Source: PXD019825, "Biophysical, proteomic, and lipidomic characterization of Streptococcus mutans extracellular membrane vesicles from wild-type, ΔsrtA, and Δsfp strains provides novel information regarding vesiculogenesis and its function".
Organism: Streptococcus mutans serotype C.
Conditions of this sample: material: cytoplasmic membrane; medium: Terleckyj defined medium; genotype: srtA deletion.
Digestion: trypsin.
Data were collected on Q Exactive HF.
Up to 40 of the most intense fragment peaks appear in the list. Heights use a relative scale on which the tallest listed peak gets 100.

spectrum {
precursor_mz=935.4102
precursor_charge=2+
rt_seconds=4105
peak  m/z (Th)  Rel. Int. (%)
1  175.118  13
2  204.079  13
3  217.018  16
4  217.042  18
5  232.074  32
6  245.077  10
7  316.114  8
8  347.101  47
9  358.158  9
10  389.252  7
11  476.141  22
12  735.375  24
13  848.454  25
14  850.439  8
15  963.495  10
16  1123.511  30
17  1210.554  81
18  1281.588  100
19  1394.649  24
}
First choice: C(cam)ADELASC(cam)DLSMQTIR [99%]
Elemental formula: C73H124N22O29S3; Calculated monoisotopic mass: 1868.8067 Da; Bond coverage: 11 of 15; From protein: GTP pyrophosphokinase family protein (IGS65_003565, A0AAX1K446); Precursor neutral mass: 1868.806 Da; Residues whose order the peaks leave open: C1-A2, S11-Q13, T14-I15
Assignments: {"175.118": "y1", "204.079": "a2", "232.074": "b2", "245.077": "int(DE)", "316.114": "int(ADE)", "347.101": "b3", "358.158": "int(DEL)", "389.252": "y3", "476.141": "b4", "735.375": "y6", "848.454": "y7", "963.495": "y8", "1123.511": "y9", "1210.554": "y10", "1281.588": "y11"}